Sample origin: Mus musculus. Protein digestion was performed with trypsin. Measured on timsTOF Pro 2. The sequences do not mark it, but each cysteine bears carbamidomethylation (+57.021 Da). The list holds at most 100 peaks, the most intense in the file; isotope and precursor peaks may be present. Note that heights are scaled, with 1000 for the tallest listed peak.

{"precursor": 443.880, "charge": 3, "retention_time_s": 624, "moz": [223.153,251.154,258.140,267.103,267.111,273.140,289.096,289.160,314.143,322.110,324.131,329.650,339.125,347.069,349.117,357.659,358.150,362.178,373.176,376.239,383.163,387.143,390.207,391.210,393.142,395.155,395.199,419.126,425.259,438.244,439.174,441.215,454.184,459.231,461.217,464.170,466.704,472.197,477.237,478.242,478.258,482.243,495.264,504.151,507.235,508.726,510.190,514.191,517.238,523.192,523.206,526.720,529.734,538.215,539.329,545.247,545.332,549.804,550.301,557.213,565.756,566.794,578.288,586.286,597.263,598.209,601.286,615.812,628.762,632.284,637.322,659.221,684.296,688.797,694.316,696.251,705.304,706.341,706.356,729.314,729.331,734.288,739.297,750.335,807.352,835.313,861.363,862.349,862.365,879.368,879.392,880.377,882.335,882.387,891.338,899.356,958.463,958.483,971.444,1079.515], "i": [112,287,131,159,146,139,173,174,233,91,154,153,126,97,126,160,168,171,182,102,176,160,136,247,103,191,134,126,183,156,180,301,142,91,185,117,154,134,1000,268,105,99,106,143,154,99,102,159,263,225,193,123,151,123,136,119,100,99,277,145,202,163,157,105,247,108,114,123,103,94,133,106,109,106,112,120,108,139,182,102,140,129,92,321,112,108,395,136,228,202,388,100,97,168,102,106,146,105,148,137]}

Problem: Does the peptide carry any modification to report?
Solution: The answer is no.

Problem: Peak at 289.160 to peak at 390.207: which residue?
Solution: The separation is 101.047, consistent with threonine (T) at residue mass 101.048.

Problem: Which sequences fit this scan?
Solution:
1) SLLHEGSESTNR | 99%

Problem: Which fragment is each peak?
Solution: 477.237 y4+, 861.363 y8-H2O+, 879.392 y8+, 750.335 y7+, 478.242 y4+ 13C, 862.365 y8-H2O+ 13C, 373.176 y3-NH3+, 706.356 b7-H2O+, 289.160 y2+, 324.131 int(HEG), 390.207 y3+, 862.349 y8-NH3+, 637.322 b6+, 508.726 y9++, 459.231 y4-H2O+

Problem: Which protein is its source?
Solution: Phosphatidylinositol 3,4,5-trisphosphate 5-phosphatase 1 (Inpp5d, Q9ES52), residues 284 to 295.

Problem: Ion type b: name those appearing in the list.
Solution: b6.

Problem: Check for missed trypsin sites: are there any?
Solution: The peptide contains none.